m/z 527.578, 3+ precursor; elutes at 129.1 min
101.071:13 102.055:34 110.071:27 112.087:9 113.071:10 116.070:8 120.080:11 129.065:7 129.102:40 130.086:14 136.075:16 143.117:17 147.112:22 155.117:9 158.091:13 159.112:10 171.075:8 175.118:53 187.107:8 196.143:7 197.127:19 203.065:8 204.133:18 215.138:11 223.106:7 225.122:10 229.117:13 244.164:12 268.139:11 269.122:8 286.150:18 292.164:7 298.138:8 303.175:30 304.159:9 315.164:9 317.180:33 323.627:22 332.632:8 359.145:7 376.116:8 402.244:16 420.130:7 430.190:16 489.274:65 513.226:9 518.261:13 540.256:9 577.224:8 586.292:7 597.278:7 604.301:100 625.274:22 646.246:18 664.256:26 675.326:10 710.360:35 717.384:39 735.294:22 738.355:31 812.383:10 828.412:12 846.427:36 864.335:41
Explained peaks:
101.071 → imm(Q)
102.055 → imm(E)
112.087 → imm(R-NH3)
158.091 → y(1)-NH3
159.112 → int. SV-CO
175.118 → y(1)
187.107 → int. SV
203.065 → int. DS
229.117 → int. LD
286.150 → y(2)-NH3
298.138 → b(3)-NH3
303.175 → y(2)
315.164 → b(3)
323.627 → b(6)-H2O++
332.632 → b(6)++
359.145 → b(7)-H2O++
402.244 → y(3)
430.190 → b(4)
489.274 → y(4)
513.226 → b(5)-CH4SO
577.224 → b(5)
586.292 → y(5)-H2O
604.301 → y(5)
625.274 → y(11)-NH3++
646.246 → b(6)-H2O
664.256 → b(6)
717.384 → y(6)
735.294 → b(7)
828.412 → y(7)-H2O
846.427 → y(7)
864.335 → b(8)
Interpretation: KADDM(ox)SAELDSVQR (near certain)
Modified residues: oxidation on M5; Elemental formula: C62H105N19O27S; Calculated monoisotopic mass: 1579.7148 Da; Explained intensity: 60%; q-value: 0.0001

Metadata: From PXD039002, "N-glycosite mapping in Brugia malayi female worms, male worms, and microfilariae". The sample originates from Brugia malayi. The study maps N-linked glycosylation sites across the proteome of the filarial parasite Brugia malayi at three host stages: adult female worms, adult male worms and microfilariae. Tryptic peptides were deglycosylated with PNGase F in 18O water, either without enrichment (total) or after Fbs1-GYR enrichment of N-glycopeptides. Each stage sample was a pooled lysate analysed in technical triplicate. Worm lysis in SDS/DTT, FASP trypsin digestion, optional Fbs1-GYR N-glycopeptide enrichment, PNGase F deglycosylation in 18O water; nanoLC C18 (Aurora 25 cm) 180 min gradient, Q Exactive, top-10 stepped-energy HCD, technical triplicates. Sample details: material: whole worms; time: adult male; treatment: PNGase F deglycosylation in 18O water; extract: total tryptic peptides (no enrichment). The enzyme used for digestion was trypsin. Acquired on Q Exactive.